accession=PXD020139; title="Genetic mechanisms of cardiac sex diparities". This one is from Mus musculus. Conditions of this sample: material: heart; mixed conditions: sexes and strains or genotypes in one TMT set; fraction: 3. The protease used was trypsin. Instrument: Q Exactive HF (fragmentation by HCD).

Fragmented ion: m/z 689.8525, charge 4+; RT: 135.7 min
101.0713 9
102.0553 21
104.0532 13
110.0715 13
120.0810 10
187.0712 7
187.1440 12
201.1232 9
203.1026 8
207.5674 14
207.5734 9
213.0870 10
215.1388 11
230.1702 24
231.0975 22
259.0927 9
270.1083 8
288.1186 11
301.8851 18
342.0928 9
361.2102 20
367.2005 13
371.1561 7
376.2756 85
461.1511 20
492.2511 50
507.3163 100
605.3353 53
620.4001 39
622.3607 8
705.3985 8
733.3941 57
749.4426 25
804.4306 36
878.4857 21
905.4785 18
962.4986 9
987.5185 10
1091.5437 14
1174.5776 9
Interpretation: [TMT6plex]-MMLQATGETITEDDIEELMK[TMT6plex] - 0.99
Modifications: a TMT 6/10/11-plex tag on the N-terminus and a TMT 6/10/11-plex tag on K20
Molecular formula: C111[13C]8H200N24[15N]2O41S3
Theoretical neutral mass: 2755.3736 Da
Bonds covered: 13 of 19
From protein: Troponin C, slow skeletal and cardiac muscles (Tnnc1, P19123)
Residues: 119-138
Protein's organism: Mus musculus
Neutral mass: 2755.381 Da
Order taken from the database: T9-I15
Peak identities:
mz,ion
101.0713,Imm-Q
102.0553,Imm-E
104.0532,Imm-M
187.0712,internal-GE
187.1440,internal-TI-CO
203.1026,internal-ET-CO
213.0870,internal-ET-H2O
215.1388,internal-TI
230.1702,cleaved tag
231.0975,internal-ET
259.0927,internal-EE
270.1083,internal-TGE-H2O
288.1186,internal-TGE
361.2102,b1
376.2756,y1
461.1511,internal-TEDD
492.2511,b2
507.3163,y2
605.3353,b3
620.4001,y3
705.3985,a4
733.3941,b4
749.4426,y4
804.4306,b5
878.4857,y5
905.4785,b6
962.4986,b7
1091.5437,b8
1174.5776,b9-H2O